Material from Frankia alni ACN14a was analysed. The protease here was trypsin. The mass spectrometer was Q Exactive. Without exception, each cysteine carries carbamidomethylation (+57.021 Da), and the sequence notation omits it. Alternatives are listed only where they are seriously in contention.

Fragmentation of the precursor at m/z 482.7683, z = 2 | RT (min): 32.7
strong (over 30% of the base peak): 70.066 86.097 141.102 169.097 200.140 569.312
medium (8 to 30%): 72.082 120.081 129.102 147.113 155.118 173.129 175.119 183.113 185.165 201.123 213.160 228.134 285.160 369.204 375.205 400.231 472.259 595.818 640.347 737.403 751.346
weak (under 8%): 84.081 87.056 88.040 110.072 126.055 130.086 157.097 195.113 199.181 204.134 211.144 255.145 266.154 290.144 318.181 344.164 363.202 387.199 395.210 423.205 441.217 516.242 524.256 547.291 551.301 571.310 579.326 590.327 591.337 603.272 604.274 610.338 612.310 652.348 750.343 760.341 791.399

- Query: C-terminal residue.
  Residue: lysine (K).

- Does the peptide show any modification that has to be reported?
  Negative.

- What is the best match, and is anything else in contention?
  NLPAPPPMK
Certainty: 99%
Also possible: -

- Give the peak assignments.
  70.066 is imm(P), 84.081 is imm(K-NH3), 86.097 is imm(L/I), 87.056 is a1+, 129.102 is y1-H2O+, 130.086 is y1-NH3+, 141.102 is int. PA-CO, 147.113 is y1+, 169.097 is int. PA, 195.113 is int. PP, 200.140 is a2+, 211.144 is int. LP, 228.134 is b2+, 285.160 is y5++, 363.202 is int. PAPP, 369.204 is y7++, 375.205 is y3+, 423.205 is int. PPPM, 472.259 is y4+, 569.312 is y5+, 590.327 is b6+, 640.347 is y6+, 737.403 is y7+

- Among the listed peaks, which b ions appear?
  b2 and b6.

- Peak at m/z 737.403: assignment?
  m/z 737.403 is assigned as y7+, that is, the last 7 residues (PAPPPMK), charge 1+.